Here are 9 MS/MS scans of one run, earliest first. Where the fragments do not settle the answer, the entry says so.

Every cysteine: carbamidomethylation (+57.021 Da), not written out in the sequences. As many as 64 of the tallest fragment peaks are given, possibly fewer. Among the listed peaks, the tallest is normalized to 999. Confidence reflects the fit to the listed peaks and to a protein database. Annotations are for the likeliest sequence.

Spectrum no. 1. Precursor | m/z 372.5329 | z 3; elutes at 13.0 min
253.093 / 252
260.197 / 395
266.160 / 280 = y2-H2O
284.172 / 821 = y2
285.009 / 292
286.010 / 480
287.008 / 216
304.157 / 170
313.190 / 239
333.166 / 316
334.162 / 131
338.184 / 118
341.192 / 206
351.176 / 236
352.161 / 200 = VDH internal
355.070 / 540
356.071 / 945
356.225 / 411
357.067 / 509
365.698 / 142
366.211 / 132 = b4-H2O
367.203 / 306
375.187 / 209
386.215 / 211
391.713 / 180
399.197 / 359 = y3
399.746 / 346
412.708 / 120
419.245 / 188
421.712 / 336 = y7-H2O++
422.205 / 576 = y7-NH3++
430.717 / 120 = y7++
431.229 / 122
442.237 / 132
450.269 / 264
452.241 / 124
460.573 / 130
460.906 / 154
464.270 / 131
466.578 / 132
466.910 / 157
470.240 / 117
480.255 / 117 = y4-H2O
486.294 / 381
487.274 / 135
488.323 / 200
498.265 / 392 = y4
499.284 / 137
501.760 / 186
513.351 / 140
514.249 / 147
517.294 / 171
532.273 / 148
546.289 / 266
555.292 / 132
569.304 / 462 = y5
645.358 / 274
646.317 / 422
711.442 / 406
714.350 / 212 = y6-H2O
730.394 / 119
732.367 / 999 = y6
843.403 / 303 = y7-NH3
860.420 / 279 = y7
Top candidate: AAIQYAVDHK, very high

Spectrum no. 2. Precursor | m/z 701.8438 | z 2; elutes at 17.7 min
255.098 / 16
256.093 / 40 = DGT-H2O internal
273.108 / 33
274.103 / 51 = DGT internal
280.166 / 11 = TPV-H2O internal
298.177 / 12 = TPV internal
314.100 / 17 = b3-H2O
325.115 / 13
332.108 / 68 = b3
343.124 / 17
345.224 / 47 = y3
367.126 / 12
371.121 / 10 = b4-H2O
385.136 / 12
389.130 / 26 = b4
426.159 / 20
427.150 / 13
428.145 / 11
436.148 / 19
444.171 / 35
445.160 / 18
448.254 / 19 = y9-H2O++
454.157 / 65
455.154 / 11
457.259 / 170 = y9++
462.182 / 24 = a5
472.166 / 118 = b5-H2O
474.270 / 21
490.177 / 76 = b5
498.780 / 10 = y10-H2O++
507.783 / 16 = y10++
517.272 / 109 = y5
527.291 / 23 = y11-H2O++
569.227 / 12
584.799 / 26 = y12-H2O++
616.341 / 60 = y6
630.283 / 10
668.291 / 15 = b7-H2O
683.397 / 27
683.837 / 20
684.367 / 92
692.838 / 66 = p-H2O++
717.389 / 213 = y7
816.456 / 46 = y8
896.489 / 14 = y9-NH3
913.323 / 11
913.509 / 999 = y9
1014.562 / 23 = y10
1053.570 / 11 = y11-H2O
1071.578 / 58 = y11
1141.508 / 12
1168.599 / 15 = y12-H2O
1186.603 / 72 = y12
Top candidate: SEDGTPVTVGDVAR, very high

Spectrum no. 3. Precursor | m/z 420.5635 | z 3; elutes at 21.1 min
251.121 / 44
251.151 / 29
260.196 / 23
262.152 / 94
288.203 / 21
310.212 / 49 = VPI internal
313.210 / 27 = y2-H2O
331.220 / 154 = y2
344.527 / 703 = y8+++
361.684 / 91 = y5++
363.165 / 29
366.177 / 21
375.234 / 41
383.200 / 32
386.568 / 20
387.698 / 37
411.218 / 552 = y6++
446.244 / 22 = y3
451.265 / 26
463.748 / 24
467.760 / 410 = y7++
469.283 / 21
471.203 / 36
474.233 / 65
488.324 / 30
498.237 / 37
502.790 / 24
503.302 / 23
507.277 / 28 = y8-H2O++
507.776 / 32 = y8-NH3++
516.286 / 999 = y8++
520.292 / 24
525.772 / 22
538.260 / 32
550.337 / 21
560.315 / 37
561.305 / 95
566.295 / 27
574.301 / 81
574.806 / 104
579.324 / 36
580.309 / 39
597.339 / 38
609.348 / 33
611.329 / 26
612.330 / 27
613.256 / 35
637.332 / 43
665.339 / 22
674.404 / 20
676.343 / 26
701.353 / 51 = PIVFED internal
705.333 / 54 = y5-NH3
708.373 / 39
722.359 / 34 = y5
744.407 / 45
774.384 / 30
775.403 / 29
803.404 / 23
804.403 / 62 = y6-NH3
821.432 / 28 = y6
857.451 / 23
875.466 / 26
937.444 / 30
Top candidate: EVPIVFEDRR, very high

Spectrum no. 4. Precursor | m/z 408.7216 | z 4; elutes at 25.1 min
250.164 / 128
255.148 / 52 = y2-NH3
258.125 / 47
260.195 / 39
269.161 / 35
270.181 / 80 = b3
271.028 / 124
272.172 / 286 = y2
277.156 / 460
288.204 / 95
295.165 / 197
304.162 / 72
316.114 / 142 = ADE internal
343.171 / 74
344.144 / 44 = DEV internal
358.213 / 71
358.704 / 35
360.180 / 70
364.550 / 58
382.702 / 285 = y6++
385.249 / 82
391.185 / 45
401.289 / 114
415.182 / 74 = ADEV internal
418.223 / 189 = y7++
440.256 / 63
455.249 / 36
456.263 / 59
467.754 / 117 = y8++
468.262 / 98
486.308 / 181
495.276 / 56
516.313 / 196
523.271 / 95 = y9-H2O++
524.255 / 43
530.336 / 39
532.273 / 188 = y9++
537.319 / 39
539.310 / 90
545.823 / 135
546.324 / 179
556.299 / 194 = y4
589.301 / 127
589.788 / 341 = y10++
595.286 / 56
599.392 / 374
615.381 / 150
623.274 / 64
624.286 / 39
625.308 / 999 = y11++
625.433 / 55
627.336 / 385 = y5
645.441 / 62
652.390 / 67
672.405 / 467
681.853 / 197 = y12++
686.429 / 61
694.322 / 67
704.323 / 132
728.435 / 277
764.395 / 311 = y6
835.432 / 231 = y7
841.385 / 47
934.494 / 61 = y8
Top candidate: AVVIADEVAHAFHPR, very high

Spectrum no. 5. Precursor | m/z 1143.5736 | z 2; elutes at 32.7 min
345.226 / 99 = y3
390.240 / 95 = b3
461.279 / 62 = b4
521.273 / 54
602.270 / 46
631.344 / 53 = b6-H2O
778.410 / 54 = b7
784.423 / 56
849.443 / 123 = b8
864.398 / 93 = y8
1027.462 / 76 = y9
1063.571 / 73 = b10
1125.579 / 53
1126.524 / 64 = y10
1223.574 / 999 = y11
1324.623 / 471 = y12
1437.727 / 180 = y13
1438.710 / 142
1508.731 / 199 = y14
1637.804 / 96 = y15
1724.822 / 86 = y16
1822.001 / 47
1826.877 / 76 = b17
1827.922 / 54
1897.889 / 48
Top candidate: LLYATSEALTPVYGSMEDAVR, very high

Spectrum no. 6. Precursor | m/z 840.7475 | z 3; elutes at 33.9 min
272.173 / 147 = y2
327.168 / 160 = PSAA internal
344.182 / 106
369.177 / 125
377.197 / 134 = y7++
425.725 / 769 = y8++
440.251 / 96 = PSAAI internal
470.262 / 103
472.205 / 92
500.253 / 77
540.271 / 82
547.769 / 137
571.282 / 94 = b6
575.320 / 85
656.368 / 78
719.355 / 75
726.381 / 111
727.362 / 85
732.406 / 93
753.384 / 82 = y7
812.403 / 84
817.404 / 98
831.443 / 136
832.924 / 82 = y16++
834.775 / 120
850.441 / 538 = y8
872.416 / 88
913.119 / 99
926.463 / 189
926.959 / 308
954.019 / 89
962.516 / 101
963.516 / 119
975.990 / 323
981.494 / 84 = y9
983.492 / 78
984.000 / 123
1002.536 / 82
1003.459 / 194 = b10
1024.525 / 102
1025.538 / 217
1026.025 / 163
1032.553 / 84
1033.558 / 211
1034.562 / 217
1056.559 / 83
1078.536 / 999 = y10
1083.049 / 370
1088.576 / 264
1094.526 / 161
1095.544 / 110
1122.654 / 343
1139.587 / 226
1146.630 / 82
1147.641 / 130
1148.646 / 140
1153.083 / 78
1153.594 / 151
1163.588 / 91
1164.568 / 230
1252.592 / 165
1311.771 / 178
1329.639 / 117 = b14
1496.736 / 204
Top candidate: SAMPALDLGM[Oxidation]PSAAIPMPPPSAEPR, low; else SAM[Oxidation]PALDLGMPSAAIPMPPPSAEPR, low
The doubt is over which residue is modified.

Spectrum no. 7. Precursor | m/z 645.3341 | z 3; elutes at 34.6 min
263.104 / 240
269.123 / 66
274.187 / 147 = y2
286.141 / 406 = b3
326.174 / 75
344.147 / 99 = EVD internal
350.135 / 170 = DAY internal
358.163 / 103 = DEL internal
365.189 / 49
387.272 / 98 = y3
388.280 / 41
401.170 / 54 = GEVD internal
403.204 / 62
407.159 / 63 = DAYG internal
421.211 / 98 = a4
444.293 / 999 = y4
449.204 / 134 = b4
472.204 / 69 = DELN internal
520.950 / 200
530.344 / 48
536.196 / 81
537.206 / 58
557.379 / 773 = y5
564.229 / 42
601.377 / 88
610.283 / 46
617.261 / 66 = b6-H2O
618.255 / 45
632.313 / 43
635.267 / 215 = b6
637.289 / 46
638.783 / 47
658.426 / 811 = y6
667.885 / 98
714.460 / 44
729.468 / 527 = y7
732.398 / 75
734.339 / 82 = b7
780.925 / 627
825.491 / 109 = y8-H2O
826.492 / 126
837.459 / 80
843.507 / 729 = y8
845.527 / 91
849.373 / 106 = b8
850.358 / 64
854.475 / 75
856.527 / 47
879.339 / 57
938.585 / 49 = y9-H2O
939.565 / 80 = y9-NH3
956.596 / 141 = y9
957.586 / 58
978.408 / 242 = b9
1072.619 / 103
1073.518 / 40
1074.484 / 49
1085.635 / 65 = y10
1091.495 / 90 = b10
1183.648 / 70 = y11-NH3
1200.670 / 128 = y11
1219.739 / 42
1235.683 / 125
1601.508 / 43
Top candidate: VDAYGEVDELNATLGLVR, low; else VDAYGEVDELNATIGLVR, low
The sequence fits with Ile and with Leu.
Probably co-isolated: DFLPEVYSEAALALNRK, 3+, precursor 646.01. Ions: b2 263.104, y4 530.344, y5 601.377, y6 714.460, y10 1072.619, y11 1235.683

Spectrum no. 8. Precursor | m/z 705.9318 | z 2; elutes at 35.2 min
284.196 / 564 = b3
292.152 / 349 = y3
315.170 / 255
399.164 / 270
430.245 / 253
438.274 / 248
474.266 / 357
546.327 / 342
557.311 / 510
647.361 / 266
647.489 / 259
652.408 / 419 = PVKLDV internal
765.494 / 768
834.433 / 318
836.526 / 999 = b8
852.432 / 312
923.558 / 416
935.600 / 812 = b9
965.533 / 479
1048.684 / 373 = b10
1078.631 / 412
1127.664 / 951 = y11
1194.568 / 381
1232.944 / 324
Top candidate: LAVPVKLDVLASSV, high

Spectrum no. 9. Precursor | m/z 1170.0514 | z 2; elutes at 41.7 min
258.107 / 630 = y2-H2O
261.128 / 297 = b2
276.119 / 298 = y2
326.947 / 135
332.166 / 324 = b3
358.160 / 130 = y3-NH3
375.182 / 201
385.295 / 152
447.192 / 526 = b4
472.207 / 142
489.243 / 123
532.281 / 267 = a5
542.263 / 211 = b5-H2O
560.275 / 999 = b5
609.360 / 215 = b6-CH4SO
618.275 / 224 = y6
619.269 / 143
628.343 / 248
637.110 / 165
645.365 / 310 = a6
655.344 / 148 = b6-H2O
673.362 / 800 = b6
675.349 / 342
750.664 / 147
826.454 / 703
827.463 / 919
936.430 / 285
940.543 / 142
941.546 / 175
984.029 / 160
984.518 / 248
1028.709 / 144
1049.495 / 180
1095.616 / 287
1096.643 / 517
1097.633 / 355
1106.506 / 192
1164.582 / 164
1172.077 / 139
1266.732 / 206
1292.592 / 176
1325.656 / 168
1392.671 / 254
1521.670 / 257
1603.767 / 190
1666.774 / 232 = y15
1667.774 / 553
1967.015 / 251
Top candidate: M[Oxidation]LADLIPTFDTINM[Oxidation]IGGEVEQ, high

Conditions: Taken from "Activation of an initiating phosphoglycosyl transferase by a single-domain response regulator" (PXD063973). This sample is of Myxococcus xanthus DK 1622 origin. Recorded for this sample: strain: DK1622 background; material: cells. Proteolysis was carried out with trypsin. Tandem mass spectra were obtained on Orbitrap Exploris 480 by means of HCD fragmentation.